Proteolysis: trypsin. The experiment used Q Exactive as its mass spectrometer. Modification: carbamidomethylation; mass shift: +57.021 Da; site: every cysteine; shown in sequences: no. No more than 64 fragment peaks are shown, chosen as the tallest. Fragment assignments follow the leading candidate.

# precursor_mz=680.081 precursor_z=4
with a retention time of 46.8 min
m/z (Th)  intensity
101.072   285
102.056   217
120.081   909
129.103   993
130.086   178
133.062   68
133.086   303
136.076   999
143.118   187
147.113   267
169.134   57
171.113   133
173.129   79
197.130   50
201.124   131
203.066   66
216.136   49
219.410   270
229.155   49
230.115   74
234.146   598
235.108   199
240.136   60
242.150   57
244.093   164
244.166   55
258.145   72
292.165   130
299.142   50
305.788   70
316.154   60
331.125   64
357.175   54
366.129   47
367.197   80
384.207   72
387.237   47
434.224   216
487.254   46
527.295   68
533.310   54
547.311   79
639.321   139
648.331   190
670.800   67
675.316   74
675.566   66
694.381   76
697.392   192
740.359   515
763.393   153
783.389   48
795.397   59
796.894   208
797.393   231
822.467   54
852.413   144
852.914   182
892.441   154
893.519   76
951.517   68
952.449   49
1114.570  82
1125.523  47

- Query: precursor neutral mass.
  2716.295 Da, found by subtracting 1.00728 from the m/z and multiplying the difference by 4.

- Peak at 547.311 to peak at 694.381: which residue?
  The residue matching the gap of 147.070 is phenylalanine (F), residue mass 147.068.

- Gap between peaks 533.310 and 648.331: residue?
  Between the peaks lies a gap of 115.021, matching aspartate (D), for which the residue mass is 115.027.

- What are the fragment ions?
  y1+ 147.11, y2+ 234.15, y4+ 434.22, y5+ 547.31, y6+ 694.38, y7+ 822.47, y8+ 951.52, y9+ 1114.57, y10++ 639.32, y12++ 740.36, y13++ 796.89, b2+ 292.17, b4+ 533.31, b5+ 648.33, b6+ 795.40, b9+ 1125.52, b16+++ 675.32, y1-H2O+ 129.10, y1-NH3+ 130.09, y2-H2O+ 216.14, y14-NH3++ 852.41, b3-H2O+ 387.24, b5-NH3++ 316.15, prec-H2O++++ 675.57, internal LS-CO 173.13, internal LS 201.12, internal SD 203.07, internal FS 235.11, internal EK-H2O 240.14, internal LQ 242.15, internal QD 244.09, internal EK 258.15, internal SDQ 331.13, internal LQD 357.18, internal SDY 366.13, imm. Q 101.07, imm. E 102.06, imm. F 120.08, imm. Y 136.08, y13++ isotope 797.39, y14-NH3++ isotope 852.91

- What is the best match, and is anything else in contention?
  - YKLQDFSDQLSDYYEKFIAESK (0.99)

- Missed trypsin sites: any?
  Uncut after K2 and K16; total 2.

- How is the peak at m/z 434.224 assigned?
  Peak m/z 434.224 -> y4+: the last 4 residues (AESK), charge 1+.

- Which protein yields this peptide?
  Apolipoprotein B-100 (APOB, P04114), residues 4497 to 4518.